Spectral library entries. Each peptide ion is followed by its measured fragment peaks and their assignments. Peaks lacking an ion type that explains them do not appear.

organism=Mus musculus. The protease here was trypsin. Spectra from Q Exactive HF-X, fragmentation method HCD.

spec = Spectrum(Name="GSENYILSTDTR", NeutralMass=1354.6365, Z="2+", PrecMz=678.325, moz=[136.076,157.109,175.119,276.166,579.271,692.358,805.442,968.507,1082.550], rel=[14,16,100,51,39,70,44,16,14], ann=["immonium Y","y_1-H2O","y_1","y_2","y_5","y_6","y_7","y_8","y_9"])
Probability correct: 99%

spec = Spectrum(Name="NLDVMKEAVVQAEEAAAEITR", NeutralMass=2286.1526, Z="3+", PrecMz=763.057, moz=[186.123,200.139,201.088,215.140,228.135,343.162,389.251,442.229,518.294,589.331,660.369,731.407,830.402,860.451,883.424,901.447,989.489,1000.512,1043.513,1060.529,1099.581,1188.584,1287.640], rel=[19,79,24,19,76,36,23,22,41,84,95,100,21,90,37,47,74,92,19,99,40,32,18], ann=["y_3-H2O(2+)","a_2","internal EA","internal IT","b_2","b_3","y_3","b_4","y_4","y_5","y_6","y_7","b_7","y_8","b_8-H2O","b_8","y_9","b_9","y_10-NH3","y_10","b_10","y_11","y_12"])
Probability correct: 99%